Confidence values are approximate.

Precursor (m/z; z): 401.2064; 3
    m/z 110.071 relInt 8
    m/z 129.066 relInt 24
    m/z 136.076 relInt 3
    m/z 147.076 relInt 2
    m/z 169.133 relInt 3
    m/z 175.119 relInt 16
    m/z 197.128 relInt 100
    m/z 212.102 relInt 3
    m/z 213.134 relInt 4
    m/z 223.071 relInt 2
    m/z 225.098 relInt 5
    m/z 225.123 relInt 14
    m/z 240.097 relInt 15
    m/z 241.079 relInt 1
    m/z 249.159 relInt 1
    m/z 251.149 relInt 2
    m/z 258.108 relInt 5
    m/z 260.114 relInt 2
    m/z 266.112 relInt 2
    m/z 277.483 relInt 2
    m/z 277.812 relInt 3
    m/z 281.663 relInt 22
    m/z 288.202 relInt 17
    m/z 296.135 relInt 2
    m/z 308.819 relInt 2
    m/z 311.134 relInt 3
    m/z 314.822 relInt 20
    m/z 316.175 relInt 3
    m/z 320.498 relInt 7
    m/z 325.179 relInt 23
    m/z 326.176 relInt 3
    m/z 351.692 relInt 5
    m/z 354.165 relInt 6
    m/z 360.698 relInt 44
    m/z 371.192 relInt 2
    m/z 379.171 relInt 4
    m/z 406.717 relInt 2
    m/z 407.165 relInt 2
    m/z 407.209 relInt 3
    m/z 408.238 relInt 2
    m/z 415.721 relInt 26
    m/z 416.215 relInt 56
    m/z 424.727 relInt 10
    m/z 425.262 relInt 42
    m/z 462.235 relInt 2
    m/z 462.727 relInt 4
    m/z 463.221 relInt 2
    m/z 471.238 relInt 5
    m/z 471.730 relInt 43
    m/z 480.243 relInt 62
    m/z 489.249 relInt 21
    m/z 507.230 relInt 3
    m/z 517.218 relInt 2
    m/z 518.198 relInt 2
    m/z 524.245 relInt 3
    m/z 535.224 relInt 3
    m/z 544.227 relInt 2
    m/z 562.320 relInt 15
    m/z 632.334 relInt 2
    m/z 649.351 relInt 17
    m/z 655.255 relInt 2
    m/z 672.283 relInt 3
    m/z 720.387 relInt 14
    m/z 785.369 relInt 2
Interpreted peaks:
y1 +R: 175.119
y2 +L: 288.202
y3 +H: 425.262
y3^2: 213.134
y4 +H: 562.320
y4^2: 281.663
y5 +S: 649.351
y5^2: 325.179
y6 +A: 720.387
y6^2: 360.698
y7^2 +Q: 424.727
y8^2 +E: 489.249
b2 +(pyro)-QI: 225.123
b3 +E: 354.165
y3-17: 408.238
y5-18^2: 316.175
y6-18^2: 351.692
y7-18^2: 415.721
y7-17^2: 416.215
y8-18^2: 480.243
a2: 197.128
int(SH): 225.098
int(EQ-18): 240.097
int(HL): 251.149
int(EQ): 258.108
int(ASH): 296.135
int(IEQ): 371.192
imm. H: 110.071
Proposed peptide: (pyro)-QIEQASHHLR
Match probability: 99%
Modified residues: cyclisation to pyroglutamate on the N-terminus | Formula: C51H80N18O16 | Calculated monoisotopic mass: 1200.6000 Da | Bonds covered: 8 of 9

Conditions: The sample was obtained from Homo sapiens. Peptides were fragmented with HCD.